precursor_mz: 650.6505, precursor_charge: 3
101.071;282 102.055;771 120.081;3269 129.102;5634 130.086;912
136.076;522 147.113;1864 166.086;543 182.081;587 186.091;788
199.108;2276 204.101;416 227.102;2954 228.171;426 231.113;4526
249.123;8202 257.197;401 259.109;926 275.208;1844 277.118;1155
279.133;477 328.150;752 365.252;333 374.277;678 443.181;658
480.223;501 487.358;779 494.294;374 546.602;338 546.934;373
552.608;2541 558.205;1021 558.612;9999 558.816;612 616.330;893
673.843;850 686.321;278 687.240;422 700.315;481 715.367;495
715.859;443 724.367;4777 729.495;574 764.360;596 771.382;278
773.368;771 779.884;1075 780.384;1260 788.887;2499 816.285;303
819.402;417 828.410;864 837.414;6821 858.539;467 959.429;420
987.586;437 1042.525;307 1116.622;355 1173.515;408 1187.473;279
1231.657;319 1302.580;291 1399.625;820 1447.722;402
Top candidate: EFPETDDEEENKLVKK
Chance of being right: 99%
Modified residues: none | Formula: C84H132N20O33 | Theoretical neutral mass: 1948.9266 Da | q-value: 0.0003 | Measured neutral mass: 1948.930 Da
Peak labels: y14^3+ 558.612, a2 249.123, y14^2+ 837.414, y1-H2O 129.102, y12^2+ 724.367, immonium F 120.081, internal PE 227.102, y13^2+ 788.887, internal PE-CO 199.108, y1 147.113, y2 275.208, y13-H2O^2+ 13C 780.384, b2 277.118, y13-H2O^2+ 779.884, internal PETDD 558.205, b2-H2O 259.109, y1-NH3 130.086, y10^2+ 616.330, y14-H2O^2+ 828.410, y11^2+ 673.843, y4 487.358, a1 102.055, internal PET 328.150, y3 374.277, y9^2+ 558.816, y6 729.495, y12-H2O^2+ 715.367, y7 858.539, y12-NH3^2+ 715.859, y8 987.586, internal VK 228.171, y12 1447.722, y2-H2O 257.197, y8^2+ 494.294, y9 1116.622, y6^2+ 365.252, y10 1231.657

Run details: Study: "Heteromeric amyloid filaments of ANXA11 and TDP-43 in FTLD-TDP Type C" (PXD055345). The biological material was derived from Homo sapiens. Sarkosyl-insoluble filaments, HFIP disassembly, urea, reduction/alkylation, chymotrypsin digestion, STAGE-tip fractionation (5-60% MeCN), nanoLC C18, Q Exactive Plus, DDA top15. Recorded for this sample: material: prefrontal cortex, sarkosyl-insoluble filament extract; clinical group: FTLD-TDP type C; extract: sarkosyl-insoluble, chymotrypsin digest; fraction: 1. Proteins were proteolysed with chymotrypsin. Data were collected with HCD fragmentation on Q Exactive Plus.